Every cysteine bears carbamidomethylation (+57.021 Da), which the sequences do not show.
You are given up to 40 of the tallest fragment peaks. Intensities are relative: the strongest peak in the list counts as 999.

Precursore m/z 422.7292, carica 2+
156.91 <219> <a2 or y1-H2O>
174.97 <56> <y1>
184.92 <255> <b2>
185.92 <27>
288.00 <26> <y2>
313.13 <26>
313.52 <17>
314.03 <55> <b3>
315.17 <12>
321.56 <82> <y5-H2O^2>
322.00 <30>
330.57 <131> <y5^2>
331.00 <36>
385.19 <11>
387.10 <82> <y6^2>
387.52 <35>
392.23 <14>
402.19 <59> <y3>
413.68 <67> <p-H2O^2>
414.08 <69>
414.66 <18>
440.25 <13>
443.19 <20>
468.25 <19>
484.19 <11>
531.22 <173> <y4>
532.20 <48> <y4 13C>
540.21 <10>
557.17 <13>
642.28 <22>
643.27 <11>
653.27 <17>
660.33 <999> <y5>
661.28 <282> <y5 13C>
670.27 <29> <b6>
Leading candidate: ALEENIR
Estimated confidence: 99%
Competing matches: none
Molecular formula: C35H61N11O13 | Calculated monoisotopic mass: 843.4450 Da | Matched intensity: 86% | Bonds covered: 6 of 6 | Precursor neutral mass: 843.444 Da

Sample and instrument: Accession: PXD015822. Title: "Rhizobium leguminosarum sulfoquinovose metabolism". The sample derives from Rhizobium cf. leguminosarum. Experimental condition: material: whole cell lysate; treatment: sulfoquinovose. Proteolysis: trypsin. Acquisition: CID on LTQ Orbitrap Elite. Low-resolution MS/MS; allow 0.5 m/z on fragment masses.